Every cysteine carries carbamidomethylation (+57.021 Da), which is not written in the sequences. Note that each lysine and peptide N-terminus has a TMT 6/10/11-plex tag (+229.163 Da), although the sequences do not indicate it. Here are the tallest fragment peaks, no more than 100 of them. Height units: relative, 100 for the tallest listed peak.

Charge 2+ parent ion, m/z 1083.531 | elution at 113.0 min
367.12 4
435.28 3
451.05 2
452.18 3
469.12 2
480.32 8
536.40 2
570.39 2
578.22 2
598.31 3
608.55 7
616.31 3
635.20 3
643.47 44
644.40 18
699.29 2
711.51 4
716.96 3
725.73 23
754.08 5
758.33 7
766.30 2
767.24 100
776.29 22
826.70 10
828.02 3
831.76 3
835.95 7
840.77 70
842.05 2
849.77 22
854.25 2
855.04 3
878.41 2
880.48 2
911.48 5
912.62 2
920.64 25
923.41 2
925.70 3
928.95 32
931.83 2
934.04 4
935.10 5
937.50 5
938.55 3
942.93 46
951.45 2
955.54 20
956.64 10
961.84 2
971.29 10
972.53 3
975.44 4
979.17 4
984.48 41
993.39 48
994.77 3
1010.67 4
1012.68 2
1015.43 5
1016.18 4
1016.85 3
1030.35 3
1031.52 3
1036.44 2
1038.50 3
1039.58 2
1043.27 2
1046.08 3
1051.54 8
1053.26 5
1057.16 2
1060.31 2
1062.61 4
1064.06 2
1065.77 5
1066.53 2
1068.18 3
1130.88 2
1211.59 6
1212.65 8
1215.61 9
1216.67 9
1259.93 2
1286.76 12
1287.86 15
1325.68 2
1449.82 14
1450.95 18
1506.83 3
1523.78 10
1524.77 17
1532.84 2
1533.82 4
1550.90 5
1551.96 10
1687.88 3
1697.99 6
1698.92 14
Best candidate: HLYPNTPYAYTFWTY (0.99)
PTMs: only the fixed ones; Molecular formula: C105[13C]4H141N20[15N]O26; Share of listed intensity explained: 39%; Bonds covered: 10 of 14; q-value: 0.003; Protein: DNA repair nuclease/redox regulator APEX1 (APEX1, P27695); Residues: 255-269; Protein's organism: Homo sapiens; Neutral mass: 2165.047 Da; Termini: one end was not made by the enzyme; Residues the ladder does not order: H1-L2, P4-T6, P7-Y8
Assignments: 616.31 [y4], 880.48 [y6], 951.45 [y7], 1211.59 [y9], 1523.78 [y12], 480.32 [b2], 643.47 [b3], 955.54 [b6], 1215.61 [b8], 1286.76 [b9], 1449.82 [b10], 725.73 [b10++], 1550.90 [b11], 776.29 [b11++], 1697.99 [b12], 849.77 [b12++], 942.93 [b13++], 993.39 [b14++], 598.31 [y4-H2O], 699.29 [y5-H2O], 1506.83 [y12-NH3], 937.50 [b6-H2O], 1532.84 [b11-H2O], 1533.82 [b11-NH3], 644.40 [b3 13C], 956.64 [b6 13C], 1216.67 [b8 13C]

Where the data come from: Species of origin: Homo sapiens. Experimental condition: material: cells; health: high grade serous ovarian cancer; extract: acetyl-lysine peptide enrichment (acetylome); multiplexed conditions: cell line pairs (platinum-sensitive and resistant), carboplatin 8 h, 24 h or vehicle, plus bridge channel. Protein cleavage by trypsin. Fragmentation by CID; spectra measured on Orbitrap Fusion. Fragment m/z values are accurate only to about 0.5.